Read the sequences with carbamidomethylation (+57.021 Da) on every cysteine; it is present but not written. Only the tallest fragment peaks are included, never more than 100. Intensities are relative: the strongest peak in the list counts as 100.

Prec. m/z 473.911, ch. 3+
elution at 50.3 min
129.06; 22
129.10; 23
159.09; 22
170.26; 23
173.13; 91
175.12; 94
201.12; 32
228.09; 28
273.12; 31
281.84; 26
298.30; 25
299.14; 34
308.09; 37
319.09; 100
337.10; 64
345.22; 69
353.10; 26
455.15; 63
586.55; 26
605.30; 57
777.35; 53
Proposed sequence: TVLSELGDMEVAR [fairly confident, 90%]
Chemical formula: C59H102N16O22S
Calculated mass: 1418.7075 Da
Protein match: Molybdopterin molybdenumtransferase (moeA1, I7GE74)
Residues the ladder does not order: T1-V2, L3-L6, G7-D8, M9-E10, V11-A12
Ion assignments:
y1 +R: 175.12
y3 +VA: 345.22
y5 +ME: 605.30
y7 +GD: 777.35
b2 +TV: 201.12
a2: 173.13

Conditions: Biological source: Mycolicibacterium smegmatis. Recorded for this sample: material: cells; genotype: ApeB-FLAG; treatment: anhydrotetracycline induction; dose: 10 ng/mL anhydrotetracycline; time: stationary phase (24 h); medium: Middlebrook 7H9 with 0.2% glycerol and 0.05% Tween 80; extract: anti-FLAG immunoprecipitation eluate. Digest: trypsin. Run on Orbitrap Fusion Lumos, fragmented with HCD.